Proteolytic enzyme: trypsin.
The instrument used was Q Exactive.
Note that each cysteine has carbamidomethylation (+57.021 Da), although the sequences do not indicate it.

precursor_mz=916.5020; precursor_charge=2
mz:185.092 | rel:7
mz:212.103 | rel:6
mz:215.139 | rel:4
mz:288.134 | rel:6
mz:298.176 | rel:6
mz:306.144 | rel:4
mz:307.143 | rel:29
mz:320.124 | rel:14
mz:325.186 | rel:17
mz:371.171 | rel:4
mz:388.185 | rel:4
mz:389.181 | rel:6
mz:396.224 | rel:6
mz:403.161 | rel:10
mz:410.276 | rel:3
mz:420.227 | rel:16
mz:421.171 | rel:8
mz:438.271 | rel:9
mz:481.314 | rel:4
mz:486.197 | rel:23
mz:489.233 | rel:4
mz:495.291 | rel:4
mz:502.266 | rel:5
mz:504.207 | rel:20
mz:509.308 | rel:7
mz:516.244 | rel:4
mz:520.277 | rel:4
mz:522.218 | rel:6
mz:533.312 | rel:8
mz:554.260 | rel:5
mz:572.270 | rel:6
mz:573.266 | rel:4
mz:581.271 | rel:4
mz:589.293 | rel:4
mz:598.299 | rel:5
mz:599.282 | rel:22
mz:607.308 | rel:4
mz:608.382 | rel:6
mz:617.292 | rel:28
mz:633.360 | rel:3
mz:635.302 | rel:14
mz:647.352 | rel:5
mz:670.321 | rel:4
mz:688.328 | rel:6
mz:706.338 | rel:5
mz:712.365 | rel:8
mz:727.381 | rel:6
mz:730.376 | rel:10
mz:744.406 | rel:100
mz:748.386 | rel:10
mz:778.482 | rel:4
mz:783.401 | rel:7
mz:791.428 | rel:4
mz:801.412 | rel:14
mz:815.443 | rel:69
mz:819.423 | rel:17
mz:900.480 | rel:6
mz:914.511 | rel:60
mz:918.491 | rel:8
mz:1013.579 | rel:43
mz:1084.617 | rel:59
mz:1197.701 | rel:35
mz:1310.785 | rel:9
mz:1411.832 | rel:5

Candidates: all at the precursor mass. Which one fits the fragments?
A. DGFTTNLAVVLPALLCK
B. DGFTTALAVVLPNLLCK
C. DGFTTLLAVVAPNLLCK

Which one? C, DGFTTLLAVVAPNLLCK. In terms of matched b and y ions, the counts are 8 for A, 11 for B and 19 for C.

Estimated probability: 99%
Assigned peaks: {"307.143": "y2", "420.227": "y3", "533.312": "y4", "647.352": "y5", "744.406": "y6", "815.443": "y7", "914.511": "y8", "1013.579": "y9", "1084.617": "y10", "1197.701": "y11", "1310.785": "y12", "1411.832": "y13", "320.124": "b3", "421.171": "b4", "522.218": "b5", "635.302": "b6", "748.386": "b7", "819.423": "b8", "918.491": "b9", "727.381": "y6-NH3", "403.161": "b4-H2O", "504.207": "b5-H2O", "617.292": "b6-H2O", "730.376": "b7-H2O", "801.412": "b8-H2O", "900.480": "b9-H2O", "607.308": "a6", "791.428": "a8", "212.103": "internal-PN", "215.139": "internal-TL", "288.134": "internal-GFT-H2O", "306.144": "internal-GFT", "325.186": "internal-PNL", "396.224": "internal-APNL", "438.271": "internal-PNLL", "598.299": "internal-PNLLC"}